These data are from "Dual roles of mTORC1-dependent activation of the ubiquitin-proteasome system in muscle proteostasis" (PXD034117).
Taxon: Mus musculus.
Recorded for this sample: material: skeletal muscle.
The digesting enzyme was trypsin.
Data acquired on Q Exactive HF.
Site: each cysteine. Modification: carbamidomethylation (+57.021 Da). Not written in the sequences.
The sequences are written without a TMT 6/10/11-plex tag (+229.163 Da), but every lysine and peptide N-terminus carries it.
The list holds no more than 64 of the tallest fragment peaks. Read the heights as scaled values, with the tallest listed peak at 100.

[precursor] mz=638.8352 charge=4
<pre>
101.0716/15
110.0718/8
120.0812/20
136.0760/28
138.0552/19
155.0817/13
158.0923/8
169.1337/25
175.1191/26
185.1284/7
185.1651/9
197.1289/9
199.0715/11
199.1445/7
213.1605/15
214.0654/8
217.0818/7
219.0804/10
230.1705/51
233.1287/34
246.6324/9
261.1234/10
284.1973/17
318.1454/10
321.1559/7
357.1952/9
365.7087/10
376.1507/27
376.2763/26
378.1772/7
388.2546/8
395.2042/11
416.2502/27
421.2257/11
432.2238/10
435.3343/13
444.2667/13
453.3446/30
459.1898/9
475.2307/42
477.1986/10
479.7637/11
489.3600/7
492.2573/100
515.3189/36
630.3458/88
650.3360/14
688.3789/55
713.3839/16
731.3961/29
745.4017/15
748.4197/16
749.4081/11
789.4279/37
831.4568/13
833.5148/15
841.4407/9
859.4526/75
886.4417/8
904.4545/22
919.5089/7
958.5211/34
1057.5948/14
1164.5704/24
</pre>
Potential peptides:
1. WVDTQVVLAM(ox)PYDTPVPGYR, 0.99
Modified residues: oxidation on M10
Elemental formula: C115[13C]4H179N26[15N]O33S
Measured neutral mass: 2551.312 Da
Residues the ladder does not order: L8-M10, P11-Y12, P15-V16, G18-Y19
Fragment assignments:
175.1191 y1
395.2042 y3
492.2573 y4
246.6324 y4++
688.3789 y6
789.4279 y7
904.4545 y8
1164.5704 y10
416.2502 b1
515.3189 b2
630.3458 b3
731.3961 b4
859.4526 b5
958.5211 b6
1057.5948 b7
158.0923 y1-NH3
321.1559 y2-NH3
378.1772 y3-NH3
475.2307 y4-NH3
886.4417 y8-H2O
713.3839 b4-H2O
841.4407 b5-H2O
388.2546 a1
831.4568 a5
155.0817 internal PG
169.1337 internal PV-CO
185.1284 internal LA
185.1651 internal VL-CO
197.1289 internal PV
199.0715 internal DT-H2O
199.1445 internal VV
213.1605 internal VL
217.0818 internal DT
219.0804 internal AM(ox)
233.1287 internal PY-CO
261.1234 internal PY
284.1973 internal VLA
318.1454 internal PGY
376.1507 internal PYD
477.1986 internal PYDT
101.0716 Q immonium
136.0760 Y immonium
230.1705 whole tag